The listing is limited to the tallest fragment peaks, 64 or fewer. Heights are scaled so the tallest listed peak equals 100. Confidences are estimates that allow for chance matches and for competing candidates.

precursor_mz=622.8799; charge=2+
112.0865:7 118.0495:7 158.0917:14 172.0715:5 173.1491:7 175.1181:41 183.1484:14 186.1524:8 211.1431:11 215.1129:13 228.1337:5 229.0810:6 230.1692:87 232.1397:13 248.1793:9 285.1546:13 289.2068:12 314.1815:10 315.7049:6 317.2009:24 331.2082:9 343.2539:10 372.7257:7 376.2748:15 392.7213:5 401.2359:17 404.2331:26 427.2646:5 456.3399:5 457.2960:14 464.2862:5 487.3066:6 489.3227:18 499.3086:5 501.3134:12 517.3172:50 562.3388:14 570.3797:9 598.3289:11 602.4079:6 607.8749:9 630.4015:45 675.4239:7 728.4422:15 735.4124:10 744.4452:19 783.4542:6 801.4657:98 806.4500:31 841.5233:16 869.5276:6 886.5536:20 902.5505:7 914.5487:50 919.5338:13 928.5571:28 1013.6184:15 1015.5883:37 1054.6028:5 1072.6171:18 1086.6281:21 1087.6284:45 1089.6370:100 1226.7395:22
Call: [TMT6plex]-SSLINGLVGR 0.99
Formula: C51[13C]4H98N15[15N]O16 | Theoretical neutral mass: 1243.7451 Da | Precursor error: +0.1 ppm | Intensity explained: 58% | Bonds covered: 9 of 9 | Residues the ladder does not order: none
Interpreted peaks: R-NH3 immonium at 112.0865 | y1-NH3 at 158.0917 | NG internal at 172.0715 | y1 at 175.1181 | y2-NH3 at 215.1129 | IN internal at 228.1337 | whole tag at 230.1692 | y2 at 232.1397 | ING internal at 285.1546 | a1 at 289.2068 | y3-NH3 at 314.1815 | b1 at 317.2009 | y3 at 331.2082 | b2 at 404.2331 | y4-NH3 at 427.2646 | a3 at 489.3227 | b3-H2O at 499.3086 | y5 at 501.3134 | b3 at 517.3172 | y6-NH3 at 598.3289 | a4 at 602.4079 | b4 at 630.4015 | y7 at 728.4422 | b5 at 744.4452 | b6-H2O at 783.4542 | b6 at 801.4657 | y8 at 841.5233 | a7 at 886.5536 | b7 at 914.5487 | y9 at 928.5571 | b8 at 1013.6184

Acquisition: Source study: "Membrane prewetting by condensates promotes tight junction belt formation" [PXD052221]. The sample analysed here came from Canis lupus familiaris. The protease used was trypsin. The peptides were measured on Orbitrap Fusion Lumos.